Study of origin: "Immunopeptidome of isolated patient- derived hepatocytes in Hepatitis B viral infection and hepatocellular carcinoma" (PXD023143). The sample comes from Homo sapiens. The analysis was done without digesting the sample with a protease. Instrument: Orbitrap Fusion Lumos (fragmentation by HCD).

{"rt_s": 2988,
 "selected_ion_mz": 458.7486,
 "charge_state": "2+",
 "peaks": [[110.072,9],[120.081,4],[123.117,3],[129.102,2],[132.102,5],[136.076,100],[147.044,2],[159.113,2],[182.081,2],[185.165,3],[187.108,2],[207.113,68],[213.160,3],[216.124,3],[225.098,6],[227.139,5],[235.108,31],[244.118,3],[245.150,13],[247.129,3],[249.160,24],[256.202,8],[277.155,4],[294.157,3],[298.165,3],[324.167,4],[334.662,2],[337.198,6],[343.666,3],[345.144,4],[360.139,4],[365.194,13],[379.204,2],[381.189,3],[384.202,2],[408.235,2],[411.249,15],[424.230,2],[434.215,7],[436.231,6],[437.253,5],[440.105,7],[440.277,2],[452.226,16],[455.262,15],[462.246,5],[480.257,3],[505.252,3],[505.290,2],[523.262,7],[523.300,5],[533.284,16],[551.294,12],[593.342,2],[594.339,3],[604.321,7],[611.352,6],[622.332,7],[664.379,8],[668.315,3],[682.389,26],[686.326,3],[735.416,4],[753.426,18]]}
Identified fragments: {"y1 +L": 132.10, "y4 +HSV": 455.26, "y6 +GV": 611.35, "y7 +A": 682.39, "y8 +A": 753.43, "b2 +YA": 235.11, "b7": 686.33, "b7^2+": 343.67, "y2-H2O": 213.16, "y4-H2O": 437.25, "y6-H2O": 593.34, "y7-H2O": 664.38, "y8-H2O": 735.42, "b7-H2O": 668.32, "b7-H2O^2+": 334.66, "a2": 207.11, "int(SV-CO)": 159.11, "int(SV)": 187.11, "int(HS)": 225.10, "int(GVH)": 294.16, "int(VHS)": 324.17, "int(AGVH)": 365.19, "int(GVHS)": 381.19, "H immonium": 110.07, "Y immonium": 136.08}
Best candidate: YAAGVHSVL (near certain, 99%)
Theoretical neutral mass: 915.4814 Da; Precursor mass error: +1.3 ppm; Source protein: AP-5 complex subunit zeta-1 (AP5Z1, O43299); Position in protein: 596-604; Species: Homo sapiens; Measured neutral mass: 915.483 Da; Residues the ladder does not order: G4-V5, H6-S7